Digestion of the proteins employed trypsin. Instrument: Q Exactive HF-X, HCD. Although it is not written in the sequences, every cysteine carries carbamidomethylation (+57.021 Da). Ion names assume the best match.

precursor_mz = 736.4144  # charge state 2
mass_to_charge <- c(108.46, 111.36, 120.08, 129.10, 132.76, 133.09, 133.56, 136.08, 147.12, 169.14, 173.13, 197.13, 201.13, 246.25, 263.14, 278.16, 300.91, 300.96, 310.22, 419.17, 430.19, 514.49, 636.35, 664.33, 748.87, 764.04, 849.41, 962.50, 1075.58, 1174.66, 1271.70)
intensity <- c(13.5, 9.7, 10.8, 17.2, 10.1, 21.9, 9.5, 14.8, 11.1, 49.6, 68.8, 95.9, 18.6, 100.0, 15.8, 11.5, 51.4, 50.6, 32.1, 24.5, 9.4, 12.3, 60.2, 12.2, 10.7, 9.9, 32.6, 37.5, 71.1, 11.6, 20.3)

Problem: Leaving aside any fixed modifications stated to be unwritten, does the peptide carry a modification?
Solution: No modifications to list.

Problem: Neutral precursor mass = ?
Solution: Multiplying (m/z − 1.00728) by 2 gives a neutral mass of 1470.814 Da.

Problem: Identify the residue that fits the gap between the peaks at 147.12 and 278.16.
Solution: The two peaks differ by 131.04; this matches methionine (M), residue mass 131.04.

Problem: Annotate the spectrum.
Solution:
147.12	y1 +K
278.16	y2 +M
849.41	y7
962.50	y8 +L
1075.58	y9 +I
1174.66	y10 +V
1271.70	y11 +P
636.35	y11 2+
201.13	b2 +TV
129.10	y1-H2O
173.13	a2
310.22	internal-PVI

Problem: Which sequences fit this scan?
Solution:
1. TVPVILDIVEDMK: 99%

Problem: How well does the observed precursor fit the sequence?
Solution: The computed m/z is 736.4075; the error is therefore +9.4 ppm.